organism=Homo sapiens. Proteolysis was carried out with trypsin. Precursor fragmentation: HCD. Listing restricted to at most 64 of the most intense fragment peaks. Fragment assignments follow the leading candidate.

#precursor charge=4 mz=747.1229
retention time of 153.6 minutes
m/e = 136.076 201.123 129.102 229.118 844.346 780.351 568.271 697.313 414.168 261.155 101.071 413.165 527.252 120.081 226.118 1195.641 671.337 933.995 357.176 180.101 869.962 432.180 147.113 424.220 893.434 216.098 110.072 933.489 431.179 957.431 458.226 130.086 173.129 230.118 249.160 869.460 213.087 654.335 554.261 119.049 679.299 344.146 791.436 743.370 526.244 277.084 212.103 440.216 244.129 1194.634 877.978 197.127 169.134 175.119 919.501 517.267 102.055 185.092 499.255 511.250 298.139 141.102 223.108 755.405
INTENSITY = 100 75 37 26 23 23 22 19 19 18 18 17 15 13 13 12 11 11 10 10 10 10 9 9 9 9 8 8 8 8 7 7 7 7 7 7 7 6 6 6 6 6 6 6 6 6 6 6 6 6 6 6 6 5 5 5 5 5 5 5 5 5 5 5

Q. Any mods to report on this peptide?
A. Yes. To report: oxidation on M19.

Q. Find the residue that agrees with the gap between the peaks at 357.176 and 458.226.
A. The separation is 101.050, consistent with threonine (T) at residue mass 101.048.

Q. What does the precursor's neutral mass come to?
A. 2984.462 Da; that is (m/z − 1.00728) times 4.

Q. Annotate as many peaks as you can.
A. 136.076 imm(Y), 201.123 a2, 129.102 y1-H2O, 229.118 b2, 844.346 y7, 780.351 y13-H2O++, 568.271 y5, 697.313 y6, 414.168 y7-NH3++, 261.155 y2, 101.071 imm(Q), 671.337 b6, 933.995 b16++ isotope, 357.176 b3, 869.962 b15++ isotope, 147.113 y1, 424.220 y3, 893.434 y8-CH4SO, 216.098 internal TN, 110.072 imm(H), 933.489 b16++, 957.431 y8, 458.226 b4, 130.086 y1-NH3, 869.460 b15++, 554.261 b5-H2O, 679.299 y6-H2O, 277.084 internal M(+15.99)E, 440.216 b4-H2O, 244.129 y2-NH3, 197.127 internal PV, 169.134 internal PV-CO, 102.055 imm(E), 511.250 y4

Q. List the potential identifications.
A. DIQTNVYIKHPVSLEQYLM(+15.99)EGSYNK [99%]

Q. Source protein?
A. 26S proteasome non-ATPase regulatory subunit 8 (PSMD8, P48556), residues 219 to 243.

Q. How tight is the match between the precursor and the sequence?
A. The m/z calculates to 747.1220, so the error is +1.2 ppm.

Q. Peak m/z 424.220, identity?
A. That peak, m/z 424.220, is y3: the last 3 residues (YNK), charge 1+.

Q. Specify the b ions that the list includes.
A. b2, b3, b4, b6, b15 and b16.